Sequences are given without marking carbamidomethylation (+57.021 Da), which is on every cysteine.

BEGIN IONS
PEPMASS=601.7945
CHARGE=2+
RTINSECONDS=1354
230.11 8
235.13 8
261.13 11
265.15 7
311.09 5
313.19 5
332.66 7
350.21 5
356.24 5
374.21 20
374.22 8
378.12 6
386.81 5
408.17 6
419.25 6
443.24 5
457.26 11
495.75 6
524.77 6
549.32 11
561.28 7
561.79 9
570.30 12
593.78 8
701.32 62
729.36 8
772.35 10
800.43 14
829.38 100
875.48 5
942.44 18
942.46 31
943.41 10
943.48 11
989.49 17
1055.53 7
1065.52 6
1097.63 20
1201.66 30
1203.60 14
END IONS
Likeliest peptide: M(+15.99)LLGAPNDAER
Confidence: very high, 99%
Next best: none found
Mods: oxidation on M1 | Molecular formula: C49H83N15O18S | Monoisotopic mass: 1201.5761 Da | Explained intensity: 44% | Cleavages seen: 5 of 10 | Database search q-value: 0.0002 | Protein match: Cytochrome c (CCNA_01704, A0A0H3CA31) | Location: 98-108 | Protein's organism: Caulobacter vibrioides | Order not fixed by the main ion series: P6-R11
Peak identities:
m/z 261.13: b2
m/z 374.21: b3
m/z 701.32: y6
m/z 772.35: y7
m/z 829.38: y8
m/z 942.46: y9
m/z 1055.53: y10

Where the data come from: Biological source: Caulobacter vibrioides NA1000. Sample details: strain: NA1000; medium: PYE. Digestion enzyme: trypsin. Instrument | timsTOF Pro.